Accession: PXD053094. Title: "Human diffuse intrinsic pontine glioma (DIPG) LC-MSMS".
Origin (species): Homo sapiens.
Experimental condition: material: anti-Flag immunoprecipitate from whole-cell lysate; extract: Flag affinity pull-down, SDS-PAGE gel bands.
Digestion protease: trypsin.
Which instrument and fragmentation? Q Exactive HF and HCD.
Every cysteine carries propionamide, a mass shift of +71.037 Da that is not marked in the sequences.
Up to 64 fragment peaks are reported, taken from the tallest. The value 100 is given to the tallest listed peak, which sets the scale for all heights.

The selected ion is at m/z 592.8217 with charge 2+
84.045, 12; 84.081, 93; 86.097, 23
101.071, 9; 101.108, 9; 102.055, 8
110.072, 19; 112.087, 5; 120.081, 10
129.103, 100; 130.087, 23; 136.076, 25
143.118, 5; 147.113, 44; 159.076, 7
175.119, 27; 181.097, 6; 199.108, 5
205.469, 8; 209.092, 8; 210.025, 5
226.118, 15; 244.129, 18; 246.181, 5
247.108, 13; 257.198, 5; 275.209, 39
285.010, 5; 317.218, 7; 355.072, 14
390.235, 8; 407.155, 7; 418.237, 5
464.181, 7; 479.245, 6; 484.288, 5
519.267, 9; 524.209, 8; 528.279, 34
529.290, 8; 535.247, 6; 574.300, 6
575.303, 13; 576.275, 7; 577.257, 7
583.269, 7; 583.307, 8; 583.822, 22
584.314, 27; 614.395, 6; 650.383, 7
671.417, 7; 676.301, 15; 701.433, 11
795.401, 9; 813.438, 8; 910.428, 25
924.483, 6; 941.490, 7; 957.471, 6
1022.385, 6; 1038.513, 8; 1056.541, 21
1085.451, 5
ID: KDQYFLDKK, probability 99%
Monoisotopic mass: 1183.6237 Da | Error: +4.3 ppm | Explained intensity: 63% | Backbone bonds with an ion: 7 of 8 | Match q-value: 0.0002 | Protein: Structural maintenance of chromosomes protein 3 (SMC3, Q9UQE7) | Position in protein: 106-114 | Organism: Homo sapiens | Precursor neutral mass: 1183.629 Da | Stretches of unproven order: F5-L6
Assigned peaks: 84.045: immonium Q-NH3, 84.081: immonium K-NH3, 86.097: immonium L/I, 101.071: immonium Q, 101.108: a1+, 120.081: immonium F, 129.103: y1-H2O+, 130.087: y1-NH3+, 136.076: immonium Y, 147.113: y1+, 226.118: b2-H2O+, 244.129: b2+, 257.198: y2-H2O+, 275.209: y2+, 390.235: y3+, 407.155: int(DQY), 535.247: b4+, 583.822: parent-H2O++, 584.314: parent-NH3++, 650.383: y5+, 795.401: b6+, 813.438: y6+, 910.428: b7+, 924.483: y7-NH3+, 1038.513: b8+, 1056.541: y8+